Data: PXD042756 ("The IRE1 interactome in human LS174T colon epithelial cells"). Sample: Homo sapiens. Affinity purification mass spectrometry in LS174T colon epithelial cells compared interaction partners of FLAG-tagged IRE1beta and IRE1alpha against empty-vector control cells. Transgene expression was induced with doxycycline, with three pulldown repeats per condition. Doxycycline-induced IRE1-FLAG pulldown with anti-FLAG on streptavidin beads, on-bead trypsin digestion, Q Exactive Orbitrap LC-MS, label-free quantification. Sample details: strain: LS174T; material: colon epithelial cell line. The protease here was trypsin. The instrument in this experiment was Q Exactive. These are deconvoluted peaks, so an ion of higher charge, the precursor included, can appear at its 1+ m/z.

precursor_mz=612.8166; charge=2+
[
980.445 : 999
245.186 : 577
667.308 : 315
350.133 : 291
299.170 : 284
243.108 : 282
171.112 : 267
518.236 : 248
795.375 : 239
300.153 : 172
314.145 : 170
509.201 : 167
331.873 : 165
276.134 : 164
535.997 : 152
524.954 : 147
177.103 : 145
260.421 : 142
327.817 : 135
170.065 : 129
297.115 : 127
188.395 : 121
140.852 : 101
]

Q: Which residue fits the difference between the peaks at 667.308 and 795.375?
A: Delta = 128.067; match: glutamine (Q) (residue mass 128.059).

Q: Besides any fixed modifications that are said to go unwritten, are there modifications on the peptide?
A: No modifications to list.

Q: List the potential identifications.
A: LGEYGFQNALI - 99%

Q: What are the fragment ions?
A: 245.186 [y_2+], 171.112 [b_2+], 300.153 [b_3+], 667.308 [b_6+], 795.375 [b_7+], 980.445 [b_9+], 243.108 [int QN], 276.134 [int FQ], 299.170 [int NAL], 314.145 [int QNA], 350.133 [int GEY]

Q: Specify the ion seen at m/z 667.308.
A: m/z 667.308 = b_6+; the first 6 residues (LGEYGF), charge 1+.

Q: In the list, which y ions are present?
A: y2.

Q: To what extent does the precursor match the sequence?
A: Calculation gives m/z 612.8166, hence an error of 0.0 ppm.

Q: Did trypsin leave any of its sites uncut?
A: No, none.